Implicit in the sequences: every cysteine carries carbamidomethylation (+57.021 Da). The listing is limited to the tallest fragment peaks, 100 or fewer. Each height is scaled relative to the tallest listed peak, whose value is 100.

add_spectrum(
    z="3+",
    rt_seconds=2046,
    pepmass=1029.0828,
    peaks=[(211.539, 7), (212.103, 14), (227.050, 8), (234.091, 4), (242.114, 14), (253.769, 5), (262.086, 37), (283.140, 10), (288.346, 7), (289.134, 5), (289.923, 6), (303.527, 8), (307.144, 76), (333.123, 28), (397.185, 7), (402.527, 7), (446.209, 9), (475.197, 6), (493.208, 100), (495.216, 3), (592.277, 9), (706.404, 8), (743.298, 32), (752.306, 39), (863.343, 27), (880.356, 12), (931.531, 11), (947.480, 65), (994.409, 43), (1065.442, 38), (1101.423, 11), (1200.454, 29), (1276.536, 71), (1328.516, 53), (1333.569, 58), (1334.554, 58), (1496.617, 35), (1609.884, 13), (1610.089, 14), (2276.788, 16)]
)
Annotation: 212.103 is int(PN), 234.091 is a2, 262.086 is b2, 283.140 is int(PNA), 289.134 is y2-18, 307.144 is y2, 333.123 is b3, 397.185 is int(PNAN), 446.209 is b4, 475.197 is y4-18, 493.208 is y4, 592.277 is y5, 743.298 is b6, 752.306 is y6, 863.343 is y7-17, 880.356 is y7, 994.409 is y8, 1065.442 is y9, 1200.454 is b10, 1276.536 is y11, 1328.516 is b11, 1333.569 is y12, 1496.617 is y13
Candidate peptides:
- TCAICHPECAQTCYGPNANQCVGECK: 0.99
Elemental formula: C121H189N39O44S6
Calculated monoisotopic mass: 3084.2075 Da
Precursor mass error: +6.2 ppm
Matched intensity: 74%
Backbone bonds with an ion: 16 of 25
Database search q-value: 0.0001
Observed mass: 3084.227 Da
Order taken from the database: T1-C2, C5-H6, P7-A10, T12-C13, P16-N17, G23-E24, C25-K26

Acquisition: Sample from Schistosoma mansoni. Sample conditions: material: esophageal fragment; time: adult, 45 days after mouse infection. Protein cleavage by trypsin.